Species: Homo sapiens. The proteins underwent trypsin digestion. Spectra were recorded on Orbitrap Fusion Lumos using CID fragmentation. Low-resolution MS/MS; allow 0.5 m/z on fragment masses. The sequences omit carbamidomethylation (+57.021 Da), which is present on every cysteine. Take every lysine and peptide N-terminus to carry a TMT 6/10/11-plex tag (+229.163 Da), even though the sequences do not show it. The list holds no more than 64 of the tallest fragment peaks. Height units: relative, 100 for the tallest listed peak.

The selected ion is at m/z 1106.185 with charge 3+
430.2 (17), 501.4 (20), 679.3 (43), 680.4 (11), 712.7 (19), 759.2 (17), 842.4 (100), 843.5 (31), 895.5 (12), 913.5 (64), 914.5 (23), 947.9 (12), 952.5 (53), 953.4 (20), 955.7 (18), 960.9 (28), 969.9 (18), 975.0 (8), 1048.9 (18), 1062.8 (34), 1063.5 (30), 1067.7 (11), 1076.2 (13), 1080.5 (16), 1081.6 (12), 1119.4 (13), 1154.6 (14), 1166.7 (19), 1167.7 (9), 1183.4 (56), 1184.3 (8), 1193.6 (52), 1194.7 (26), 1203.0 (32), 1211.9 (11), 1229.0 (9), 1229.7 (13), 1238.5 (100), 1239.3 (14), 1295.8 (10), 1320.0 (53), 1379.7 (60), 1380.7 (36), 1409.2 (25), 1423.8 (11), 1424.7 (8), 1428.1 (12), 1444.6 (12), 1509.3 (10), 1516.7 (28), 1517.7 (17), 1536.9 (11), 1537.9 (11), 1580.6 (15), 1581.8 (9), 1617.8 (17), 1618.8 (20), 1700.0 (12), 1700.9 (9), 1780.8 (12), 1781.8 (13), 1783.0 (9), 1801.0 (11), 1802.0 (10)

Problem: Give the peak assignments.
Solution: 430.2 b2; 501.4 b3; 679.3 y6; 680.4 y6 isotope; 759.2 y13 2+; 842.4 b6; 843.5 b6 isotope; 895.5 y8 or b7-H2O; 913.5 b7; 914.5 b7 isotope; 947.9 y16 2+; 952.5 y9; 953.4 y9 isotope; 969.9 b16 2+; 1062.8 b17 2+; 1063.5 y10-NH3; 1067.7 b9; 1076.2 y18 2+; 1080.5 y10; 1081.6 y10 isotope; 1119.4 b18 2+; 1166.7 b10; 1167.7 b10 isotope; 1183.4 b19 2+; 1193.6 y11; 1194.7 y11 isotope; 1203.0 y21 2+; 1211.9 b20 2+; 1238.5 y22 2+; 1295.8 y23 2+; 1320.0 b22 2+; 1379.7 y12; 1380.7 y12 isotope; 1423.8 b12; 1424.7 b12 isotope; 1428.1 b24 2+; 1444.6 y26 2+; 1516.7 y13; 1517.7 y13 isotope; 1536.9 b13; 1537.9 b13 isotope; 1617.8 y14; 1618.8 y14 isotope; 1700.0 b14; 1700.9 b14 isotope; 1780.8 y15; 1781.8 y15 isotope; 1801.0 b15; 1802.0 b15 isotope

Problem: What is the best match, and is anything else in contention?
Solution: AEAPEDAPGVQELYTHWLQGTDSECAGR
ID confidence: 99%

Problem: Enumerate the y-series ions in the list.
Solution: y6, y9, y10, y11, y12, y13, y14, y15, y16, y18, y21, y22, y23 and y26.